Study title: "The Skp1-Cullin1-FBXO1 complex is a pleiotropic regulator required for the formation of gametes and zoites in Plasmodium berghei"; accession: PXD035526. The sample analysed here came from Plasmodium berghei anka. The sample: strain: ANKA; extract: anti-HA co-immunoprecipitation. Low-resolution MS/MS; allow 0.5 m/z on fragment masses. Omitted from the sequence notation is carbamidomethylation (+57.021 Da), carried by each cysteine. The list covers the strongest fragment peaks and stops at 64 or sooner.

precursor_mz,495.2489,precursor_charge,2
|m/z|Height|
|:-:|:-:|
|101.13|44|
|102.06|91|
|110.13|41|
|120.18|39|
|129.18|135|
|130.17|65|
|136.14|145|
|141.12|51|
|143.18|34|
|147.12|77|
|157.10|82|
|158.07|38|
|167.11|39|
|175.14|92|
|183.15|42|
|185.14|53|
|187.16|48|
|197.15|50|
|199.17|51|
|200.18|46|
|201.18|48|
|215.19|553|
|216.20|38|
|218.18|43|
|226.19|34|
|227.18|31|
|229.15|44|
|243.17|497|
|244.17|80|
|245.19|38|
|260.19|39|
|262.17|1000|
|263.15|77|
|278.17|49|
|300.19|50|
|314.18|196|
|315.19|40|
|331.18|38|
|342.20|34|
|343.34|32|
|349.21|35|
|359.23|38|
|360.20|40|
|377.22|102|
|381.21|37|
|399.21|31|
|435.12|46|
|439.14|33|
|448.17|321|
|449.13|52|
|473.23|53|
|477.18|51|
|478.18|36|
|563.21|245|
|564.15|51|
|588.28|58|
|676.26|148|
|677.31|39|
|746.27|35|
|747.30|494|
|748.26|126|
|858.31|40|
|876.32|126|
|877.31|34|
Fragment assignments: 102.06 is a1+, 129.18 is y1-H2O+, 147.12 is y1+, 215.19 is a2+, 226.19 is b2-NH3+, 243.17 is b2+, 314.18 is b3+, 342.20 is y3-H2O+, 360.20 is y3+, 676.26 is y6+, 677.31 is y6+ iso1, 747.30 is y7+, 748.26 is y7+ iso1
Peptide: Q(+0.98)LANDSVNK
Confidence in the match: 65%
Also possible: QLANDSVN(+0.98)K, 35%
The peaks do not settle the modification site.
Neutral mass: 988.483 Da